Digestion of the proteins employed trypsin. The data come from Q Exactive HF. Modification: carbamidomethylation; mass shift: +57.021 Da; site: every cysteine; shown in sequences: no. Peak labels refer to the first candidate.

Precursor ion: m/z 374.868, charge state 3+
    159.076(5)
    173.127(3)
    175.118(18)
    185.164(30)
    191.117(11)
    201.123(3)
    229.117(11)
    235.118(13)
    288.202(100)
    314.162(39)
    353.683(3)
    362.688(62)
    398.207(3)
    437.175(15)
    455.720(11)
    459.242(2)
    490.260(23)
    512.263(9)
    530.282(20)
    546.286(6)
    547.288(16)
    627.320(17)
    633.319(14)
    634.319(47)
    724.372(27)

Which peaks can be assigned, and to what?
288.202 [y2], 362.688 [y6++], 314.162 [y5++], 185.164 [a2], 724.372 [y6], 490.260 [y4], 175.118 [y1], 627.320 [y5], 437.175 [internal PHSD], 235.118 [internal PH], 455.720 [y8++], 229.117 [internal LD], 512.263 [y9++], 398.207 [y7++], 353.683 [y6-H2O++], 201.123 [internal LD-CO]

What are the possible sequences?
VLDAPHSDLR
Estimated probability: 99%
Other contenders: -

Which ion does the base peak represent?
That's y2 at m/z 288.202, in other words the last 2 residues (LR), charge 1+.